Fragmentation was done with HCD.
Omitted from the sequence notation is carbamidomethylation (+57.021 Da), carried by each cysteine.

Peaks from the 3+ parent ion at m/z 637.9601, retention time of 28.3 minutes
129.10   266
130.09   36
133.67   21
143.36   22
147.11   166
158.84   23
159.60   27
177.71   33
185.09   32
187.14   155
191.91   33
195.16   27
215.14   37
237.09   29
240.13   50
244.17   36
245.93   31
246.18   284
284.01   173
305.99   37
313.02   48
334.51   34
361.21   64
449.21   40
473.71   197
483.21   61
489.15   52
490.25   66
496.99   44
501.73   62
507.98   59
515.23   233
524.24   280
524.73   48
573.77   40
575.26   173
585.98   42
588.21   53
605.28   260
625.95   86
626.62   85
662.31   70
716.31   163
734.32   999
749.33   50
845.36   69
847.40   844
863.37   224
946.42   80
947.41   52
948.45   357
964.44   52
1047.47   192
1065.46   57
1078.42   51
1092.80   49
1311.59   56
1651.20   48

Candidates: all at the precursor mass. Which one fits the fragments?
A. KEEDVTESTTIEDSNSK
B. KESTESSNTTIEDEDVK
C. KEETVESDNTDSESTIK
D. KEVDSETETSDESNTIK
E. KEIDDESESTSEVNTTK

It's B: KESTESSNTTIEDEDVK. Matched b and y ions per candidate: 2 for A, 14 for B, 1 for C, 1 for D and 3 for E.

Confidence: 99%
Peak assignments: y(6) at 734.32; y(7) at 847.40; y(8) at 948.45; y(2) at 246.18; b(10)-H2O^2 at 524.24; y(1)-H2O at 129.10; y(5) at 605.28; b(8) at 863.37; b(9)-H2O^2 at 473.71; b(10)-H2O at 1047.47; b(5) at 575.26; y(1) at 147.11; y(6)-H2O at 716.31; int(TI-CO) at 187.14; b(9)-H2O at 946.42; b(6) at 662.31; b(8)-H2O at 845.36; y(4) at 490.25; y(3) at 361.21; b(10) at 1065.46; b(9) at 964.44; int(EDED) at 489.15; b(7) at 749.33; b(2)-H2O at 240.13; b(10)-NH3^2 at 524.73; y(10)-NH3^2 at 573.77; int(TI) at 215.14; y(1)-NH3 at 130.09